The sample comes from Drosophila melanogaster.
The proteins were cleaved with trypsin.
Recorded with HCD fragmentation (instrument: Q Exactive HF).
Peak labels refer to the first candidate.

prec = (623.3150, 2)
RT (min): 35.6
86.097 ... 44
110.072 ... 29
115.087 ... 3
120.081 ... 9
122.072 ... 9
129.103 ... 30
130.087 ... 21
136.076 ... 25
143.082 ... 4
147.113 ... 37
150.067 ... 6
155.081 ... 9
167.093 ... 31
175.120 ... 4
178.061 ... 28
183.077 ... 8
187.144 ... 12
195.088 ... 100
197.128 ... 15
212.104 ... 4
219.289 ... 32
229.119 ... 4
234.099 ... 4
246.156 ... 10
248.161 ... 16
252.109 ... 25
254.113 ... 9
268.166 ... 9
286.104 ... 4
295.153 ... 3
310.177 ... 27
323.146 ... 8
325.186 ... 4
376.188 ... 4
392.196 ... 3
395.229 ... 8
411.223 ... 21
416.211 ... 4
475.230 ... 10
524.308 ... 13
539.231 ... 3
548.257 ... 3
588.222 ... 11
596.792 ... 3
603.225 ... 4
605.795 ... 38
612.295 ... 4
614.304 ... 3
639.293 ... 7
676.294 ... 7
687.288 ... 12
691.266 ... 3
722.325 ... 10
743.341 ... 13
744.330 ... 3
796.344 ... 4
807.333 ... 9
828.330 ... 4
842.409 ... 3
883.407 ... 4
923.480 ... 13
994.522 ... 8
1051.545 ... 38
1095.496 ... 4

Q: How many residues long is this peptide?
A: The peptide has 13 residues.

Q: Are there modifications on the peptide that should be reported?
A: None.

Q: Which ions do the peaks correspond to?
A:
mz,ion
147.113,y(1) +K
310.177,y(2) +Y
411.223,y(3) +T
524.308,y(4) +L
923.480,y(9)
994.522,y(10) +A
1051.545,y(11) +G
195.088,b(2) +GH
252.109,b(3) +G
323.146,b(4) +A
722.325,b(9)
129.103,y(1)-H2O
130.087,y(1)-NH3
234.099,b(3)-H2O
167.093,a(2)
295.153,a(4)
614.304,prec-H2O^2
86.097,imm. L/I
110.072,imm. H
136.076,imm. Y

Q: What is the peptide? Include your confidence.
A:
#1 GHGAGGADVLTYK - 99%